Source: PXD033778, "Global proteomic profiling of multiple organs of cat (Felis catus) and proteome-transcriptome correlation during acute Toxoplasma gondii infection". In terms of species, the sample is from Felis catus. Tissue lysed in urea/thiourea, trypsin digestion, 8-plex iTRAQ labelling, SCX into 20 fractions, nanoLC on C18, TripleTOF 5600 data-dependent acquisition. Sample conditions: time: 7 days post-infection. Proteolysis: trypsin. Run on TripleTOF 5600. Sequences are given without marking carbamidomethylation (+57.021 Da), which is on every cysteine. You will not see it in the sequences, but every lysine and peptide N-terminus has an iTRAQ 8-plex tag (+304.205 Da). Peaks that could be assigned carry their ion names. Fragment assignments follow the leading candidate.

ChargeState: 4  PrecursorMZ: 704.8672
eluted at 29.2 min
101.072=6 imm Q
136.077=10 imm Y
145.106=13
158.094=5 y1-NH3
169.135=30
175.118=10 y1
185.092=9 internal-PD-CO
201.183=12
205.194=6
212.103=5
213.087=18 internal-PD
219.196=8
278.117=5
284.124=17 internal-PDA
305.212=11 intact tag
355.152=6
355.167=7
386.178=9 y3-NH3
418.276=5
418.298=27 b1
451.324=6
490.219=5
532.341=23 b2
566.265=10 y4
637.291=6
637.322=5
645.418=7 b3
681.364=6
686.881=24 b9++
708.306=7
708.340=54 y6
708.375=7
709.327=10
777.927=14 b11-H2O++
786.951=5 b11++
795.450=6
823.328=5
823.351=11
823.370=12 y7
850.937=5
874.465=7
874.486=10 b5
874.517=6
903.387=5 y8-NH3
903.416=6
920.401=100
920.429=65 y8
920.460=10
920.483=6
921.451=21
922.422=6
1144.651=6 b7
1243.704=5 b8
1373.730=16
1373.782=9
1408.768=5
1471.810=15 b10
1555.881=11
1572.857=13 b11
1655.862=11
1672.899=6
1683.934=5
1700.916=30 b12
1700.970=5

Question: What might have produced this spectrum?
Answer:
1. INLNDNRVEVTQPVPDAAYNNR [very strong, 99%]

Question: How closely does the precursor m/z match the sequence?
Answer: Calculation gives m/z 704.8703, hence an error of -4.4 ppm.

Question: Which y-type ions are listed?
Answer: y1, y4, y6, y7 and y8.

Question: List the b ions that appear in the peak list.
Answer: b1, b2, b3, b5, b7, b8, b9, b10, b11 and b12.

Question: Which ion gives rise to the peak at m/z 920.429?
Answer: m/z 920.429 is identified as y8, representing the last 8 residues (PDAAYNNR), charge 1+.